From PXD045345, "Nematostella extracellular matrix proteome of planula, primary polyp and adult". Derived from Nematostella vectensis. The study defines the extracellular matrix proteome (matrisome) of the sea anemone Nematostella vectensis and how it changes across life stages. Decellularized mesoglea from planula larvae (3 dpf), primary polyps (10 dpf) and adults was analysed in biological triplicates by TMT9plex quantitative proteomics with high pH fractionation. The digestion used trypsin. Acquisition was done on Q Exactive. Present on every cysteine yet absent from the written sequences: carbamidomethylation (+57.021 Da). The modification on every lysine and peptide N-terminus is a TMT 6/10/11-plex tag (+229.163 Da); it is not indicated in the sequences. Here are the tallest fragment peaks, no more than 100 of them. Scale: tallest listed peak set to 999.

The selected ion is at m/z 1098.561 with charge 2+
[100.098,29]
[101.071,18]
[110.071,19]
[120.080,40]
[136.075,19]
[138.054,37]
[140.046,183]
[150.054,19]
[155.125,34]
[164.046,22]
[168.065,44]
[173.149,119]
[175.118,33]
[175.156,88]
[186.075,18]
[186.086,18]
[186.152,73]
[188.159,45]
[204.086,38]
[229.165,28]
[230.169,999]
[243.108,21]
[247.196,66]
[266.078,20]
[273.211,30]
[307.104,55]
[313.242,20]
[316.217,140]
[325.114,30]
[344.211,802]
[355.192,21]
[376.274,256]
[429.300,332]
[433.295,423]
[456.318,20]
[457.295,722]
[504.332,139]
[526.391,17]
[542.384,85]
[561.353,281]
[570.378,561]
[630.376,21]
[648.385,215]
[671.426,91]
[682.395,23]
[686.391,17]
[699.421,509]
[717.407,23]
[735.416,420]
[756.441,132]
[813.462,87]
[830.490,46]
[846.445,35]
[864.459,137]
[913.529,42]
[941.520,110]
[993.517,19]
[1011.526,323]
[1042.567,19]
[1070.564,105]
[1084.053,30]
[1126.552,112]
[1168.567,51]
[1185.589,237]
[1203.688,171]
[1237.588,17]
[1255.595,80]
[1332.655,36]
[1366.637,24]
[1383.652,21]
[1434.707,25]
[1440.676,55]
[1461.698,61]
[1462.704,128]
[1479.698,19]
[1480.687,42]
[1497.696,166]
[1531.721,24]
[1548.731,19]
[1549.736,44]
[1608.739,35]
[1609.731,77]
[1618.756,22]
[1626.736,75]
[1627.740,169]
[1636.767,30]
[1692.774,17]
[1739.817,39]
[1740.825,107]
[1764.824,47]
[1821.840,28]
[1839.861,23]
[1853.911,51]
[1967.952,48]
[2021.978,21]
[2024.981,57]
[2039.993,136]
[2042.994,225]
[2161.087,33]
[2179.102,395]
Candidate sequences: {"NLLEGGQEDFESSGAGK": "almost certain"}
Modifications: only the fixed ones
Molecular formula: C88[13C]8H152N22[15N]2O34
Calculated monoisotopic mass: 2195.1112 Da
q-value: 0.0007
Peaks accounted for:
ion	m/z
imm Q	101.07
imm F	120.08
int GQ	186.09
tag ion	230.17
int GGQ	243.11
a1+	316.22
b1+	344.21
y1+	376.27
a2+	429.30
y2+	433.30
b2+	457.30
y3+	504.33
a3+	542.38
y4+	561.35
b3+	570.38
y5-H2O+	630.38
y5+	648.39
a4+	671.43
b4-NH3+	682.40
b4+	699.42
y6-H2O+	717.41
y6+	735.42
b5+	756.44
b6+	813.46
y7-H2O+	846.45
y7+	864.46
a7+	913.53
b7+	941.52
y8-H2O+	993.52
y8+	1011.53
a8+	1042.57
b8+	1070.56
y9+	1126.55
b9-NH3+	1168.57
b9+	1185.59
y10-H2O+	1237.59
y10+	1255.60
b10+	1332.66
y11-NH3+	1366.64
y11+	1383.65
y12+	1440.68
b11+	1461.70
y13+	1497.70
b12+	1548.73
y14-H2O+	1608.74
y14+	1626.74
b14+	1692.77
y15+	1739.82